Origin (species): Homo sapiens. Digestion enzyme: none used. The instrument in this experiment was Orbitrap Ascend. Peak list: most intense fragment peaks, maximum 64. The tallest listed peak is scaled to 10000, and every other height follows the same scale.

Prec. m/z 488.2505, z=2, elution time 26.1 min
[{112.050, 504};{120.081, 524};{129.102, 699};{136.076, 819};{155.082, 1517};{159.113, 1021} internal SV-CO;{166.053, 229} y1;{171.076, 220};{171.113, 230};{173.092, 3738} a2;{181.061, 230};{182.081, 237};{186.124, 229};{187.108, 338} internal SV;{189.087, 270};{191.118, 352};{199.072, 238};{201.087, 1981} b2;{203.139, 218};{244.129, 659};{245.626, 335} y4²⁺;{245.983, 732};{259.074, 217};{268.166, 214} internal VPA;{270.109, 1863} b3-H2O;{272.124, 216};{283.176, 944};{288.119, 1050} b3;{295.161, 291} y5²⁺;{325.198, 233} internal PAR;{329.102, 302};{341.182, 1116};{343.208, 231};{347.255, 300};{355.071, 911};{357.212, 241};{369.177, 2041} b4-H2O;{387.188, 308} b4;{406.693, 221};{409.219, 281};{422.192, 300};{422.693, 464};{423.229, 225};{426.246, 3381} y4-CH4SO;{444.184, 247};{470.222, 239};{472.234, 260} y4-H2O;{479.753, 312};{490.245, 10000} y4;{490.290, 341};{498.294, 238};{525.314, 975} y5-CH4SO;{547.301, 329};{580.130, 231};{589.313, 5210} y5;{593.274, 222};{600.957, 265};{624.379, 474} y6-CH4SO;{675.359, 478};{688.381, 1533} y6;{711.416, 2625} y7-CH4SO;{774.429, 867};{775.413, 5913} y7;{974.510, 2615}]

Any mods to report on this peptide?
Yes. Present: oxidation on M9.

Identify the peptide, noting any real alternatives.
AESVVPARM[Oxidation], 99%